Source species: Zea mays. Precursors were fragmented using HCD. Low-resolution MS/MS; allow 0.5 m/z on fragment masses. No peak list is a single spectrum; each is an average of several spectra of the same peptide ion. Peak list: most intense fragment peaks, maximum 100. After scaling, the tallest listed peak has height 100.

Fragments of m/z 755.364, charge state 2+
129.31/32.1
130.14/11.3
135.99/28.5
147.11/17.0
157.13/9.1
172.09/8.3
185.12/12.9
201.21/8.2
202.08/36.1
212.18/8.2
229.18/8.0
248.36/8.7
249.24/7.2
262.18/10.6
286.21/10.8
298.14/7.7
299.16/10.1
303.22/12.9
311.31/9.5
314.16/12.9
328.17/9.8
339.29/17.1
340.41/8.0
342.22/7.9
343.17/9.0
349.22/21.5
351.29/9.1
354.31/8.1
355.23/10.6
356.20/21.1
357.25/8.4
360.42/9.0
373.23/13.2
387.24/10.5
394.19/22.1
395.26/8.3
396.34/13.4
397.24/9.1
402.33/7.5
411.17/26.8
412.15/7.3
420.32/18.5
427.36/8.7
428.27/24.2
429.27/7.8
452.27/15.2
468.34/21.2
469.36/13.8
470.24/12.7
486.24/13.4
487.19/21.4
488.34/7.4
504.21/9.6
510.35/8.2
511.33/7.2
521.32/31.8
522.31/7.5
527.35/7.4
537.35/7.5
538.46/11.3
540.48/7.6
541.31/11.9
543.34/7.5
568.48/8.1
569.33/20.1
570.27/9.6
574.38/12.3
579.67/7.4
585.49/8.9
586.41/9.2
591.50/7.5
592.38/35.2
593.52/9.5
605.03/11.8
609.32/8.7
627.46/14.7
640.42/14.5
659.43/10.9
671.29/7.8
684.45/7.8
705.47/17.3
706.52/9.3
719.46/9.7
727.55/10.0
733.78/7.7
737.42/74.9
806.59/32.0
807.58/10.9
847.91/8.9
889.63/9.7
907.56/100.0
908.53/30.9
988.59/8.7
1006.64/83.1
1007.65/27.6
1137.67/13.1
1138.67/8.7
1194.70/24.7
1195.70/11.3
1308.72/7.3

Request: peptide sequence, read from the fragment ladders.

The precursor ion at m/z 755.364 carries charge 2+, so its neutral mass is 1508.713 Da.

y ions: C-terminus first, starting mass water plus a proton (19.018):
y1 147.11: +128.09 = K/Q
y2 262.18: +115.07 = D
y3 349.22: +87.04 = S
y4 420.32: +71.10 = A
y5 521.32: +101.00 = T
y6 592.38: +71.06 = A
y7 705.47: +113.09 = L/I
y8 806.59: +101.12 = T
y9 907.56: +100.97 = T
y10 1006.64: +99.08 = V
y11 1137.67: +131.03 = M
y12 1194.70: +57.03 = G
y13 1308.72: +114.02 = N
The whole peptide (MH+) lies 201.00 above the last y ion, matching possibly N + S

The b series is read from the N-terminus and starts from a proton (1.007):
b2 202.08: +201.07 = possibly N + S
b4 373.23: +171.15 = possibly G + N
b5 504.21: +130.98 = M

Partial sequence: [201.07 Da]NGMVTTLATASD(K/Q). Any L could be I.

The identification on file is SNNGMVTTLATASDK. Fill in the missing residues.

201.07 Da is SN, whose residues add up to 201.075.
Calculated mass 1508.714 Da; observed 1508.713 Da.

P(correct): 0.99
Marked peaks: y1-H2O at 129.31; y1 at 147.11; b2-NH3 at 185.12; b2 at 202.08; y2 at 262.18; b3-H2O at 298.14; b3-NH3 at 299.16; y3 at 349.22; b4-H2O at 355.23; b4-NH3 at 356.20; b4 at 373.23; y4-H2O at 402.33; y4 at 420.32; b5-H2O at 486.24; b5-NH3 at 487.19; b5-NH3 13C at 488.34; b5 at 504.21; y5 at 521.32; y5 13C at 522.31; y11++ at 569.33; y6-H2O at 574.38; b6-NH3 at 586.41; y6 at 592.38; y6 13C at 593.52; y7 at 705.47; y7 13C at 706.52; y8 at 806.59; y8 13C at 807.58; y9 at 907.56; y9 13C at 908.53; y10-H2O at 988.59; y10 at 1006.64; y10 13C at 1007.65; y11 at 1137.67; y11 13C at 1138.67; y12 at 1194.70; y12 13C at 1195.70; y13 at 1308.72